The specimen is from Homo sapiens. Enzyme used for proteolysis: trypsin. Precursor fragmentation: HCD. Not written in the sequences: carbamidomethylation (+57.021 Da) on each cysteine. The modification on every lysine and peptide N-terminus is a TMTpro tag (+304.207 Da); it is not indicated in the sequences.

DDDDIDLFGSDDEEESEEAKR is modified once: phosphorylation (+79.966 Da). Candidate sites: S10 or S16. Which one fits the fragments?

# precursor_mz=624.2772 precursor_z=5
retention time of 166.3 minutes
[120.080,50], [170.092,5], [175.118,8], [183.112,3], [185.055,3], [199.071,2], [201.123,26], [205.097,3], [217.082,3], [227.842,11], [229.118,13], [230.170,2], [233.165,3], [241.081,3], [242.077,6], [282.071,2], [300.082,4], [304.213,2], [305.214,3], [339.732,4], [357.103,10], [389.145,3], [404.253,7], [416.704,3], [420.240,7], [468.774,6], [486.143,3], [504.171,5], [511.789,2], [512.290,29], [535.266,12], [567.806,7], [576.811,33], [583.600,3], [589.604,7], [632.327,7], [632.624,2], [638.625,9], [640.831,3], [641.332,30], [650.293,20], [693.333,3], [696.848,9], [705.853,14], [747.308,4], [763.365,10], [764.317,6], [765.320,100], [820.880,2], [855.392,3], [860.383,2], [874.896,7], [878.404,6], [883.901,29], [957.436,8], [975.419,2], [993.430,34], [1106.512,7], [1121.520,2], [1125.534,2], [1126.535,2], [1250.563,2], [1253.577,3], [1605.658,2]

Take y6(2+) at 512.290, y7(2+) at 576.811 and y8(2+) at 641.332: this evidence fits S10 and not S16. Modified at S10: DDDDIDLFGS(ph)DDEEESEEAKR.

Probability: 0.99
Annotated peaks: 120.080: F immonium | 175.118: y1 | 199.071: internal-ES-H2O | 201.123: internal-DI-CO | 205.097: internal-FG | 217.082: internal-ES | 229.118: internal-DI | 304.213: y2(2+) | 305.214: cleaved tag | 339.732: y3(2+) | 404.253: y4(2+) | 420.240: b1 | 468.774: y5(2+) | 512.290: y6(2+) | 535.266: b2 | 567.806: y7-H2O(2+) | 576.811: y7(2+) | 632.327: y8-H2O(2+) | 641.332: y8(2+) | 650.293: b3 | 696.848: y9-H2O(2+) | 705.853: y9(2+) | 747.308: b4-H2O | 763.365: y10(2+) | 765.320: b4 | 820.880: y11(2+) | 855.392: y12-H3PO4(2+) | 878.404: b5 | 883.901: y13-H3PO4(2+) | 957.436: y14-H3PO4(2+) | 975.419: b6-H2O | 993.430: b6 | 1106.512: b7 | 1253.577: b8